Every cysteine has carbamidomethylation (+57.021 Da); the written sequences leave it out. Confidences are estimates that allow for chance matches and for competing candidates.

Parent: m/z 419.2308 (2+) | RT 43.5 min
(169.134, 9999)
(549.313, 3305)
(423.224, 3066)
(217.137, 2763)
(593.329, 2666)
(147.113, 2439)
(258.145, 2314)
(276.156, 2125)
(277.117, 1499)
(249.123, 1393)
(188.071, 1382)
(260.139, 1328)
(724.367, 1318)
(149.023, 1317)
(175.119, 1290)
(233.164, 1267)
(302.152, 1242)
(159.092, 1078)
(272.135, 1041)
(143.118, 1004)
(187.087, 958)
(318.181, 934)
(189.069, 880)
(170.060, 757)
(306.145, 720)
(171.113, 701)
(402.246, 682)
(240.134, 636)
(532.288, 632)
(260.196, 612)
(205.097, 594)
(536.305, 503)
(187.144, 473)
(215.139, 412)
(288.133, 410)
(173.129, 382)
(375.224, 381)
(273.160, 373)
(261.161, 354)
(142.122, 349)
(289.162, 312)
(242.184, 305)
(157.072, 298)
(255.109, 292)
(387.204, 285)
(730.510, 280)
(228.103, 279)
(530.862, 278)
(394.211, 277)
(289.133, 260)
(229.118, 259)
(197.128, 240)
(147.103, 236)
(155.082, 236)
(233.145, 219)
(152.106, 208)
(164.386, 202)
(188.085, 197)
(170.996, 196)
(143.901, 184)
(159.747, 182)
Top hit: LMGIFEK (prob. 99%)
Mods: none; Calculated monoisotopic mass: 836.4466 Da; Precursor error: +0.5 ppm; Matched intensity: 32%; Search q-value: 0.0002; Protein match: Rab GDP dissociation inhibitor (MMYC01_210451, A0A175VNN4); Taxon: Madurella mycetomatis; Precursor neutral mass: 836.447 Da; Cleavage: one end was not made by the enzyme
Fragment assignments: y1 147.113; a2 217.137; y2-H2O 258.145; y2 276.156; b3 302.152; int. GIF 318.181; y3 423.224; y4 536.305; y5 593.329; y6 724.367

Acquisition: The sample material stems from Madurella mycetomatis. Conditions of this sample: strain: MM55; material: mycelia; treatment: iron limitation; time: 7 days; medium: iron-deplete yeast nitrogen base with glucose and glutamine, pH 6.5; extract: SDS lysate, FASP tryptic digest. Protease for the digest: trypsin. Tandem mass spectra were obtained on Q Exactive by means of HCD fragmentation.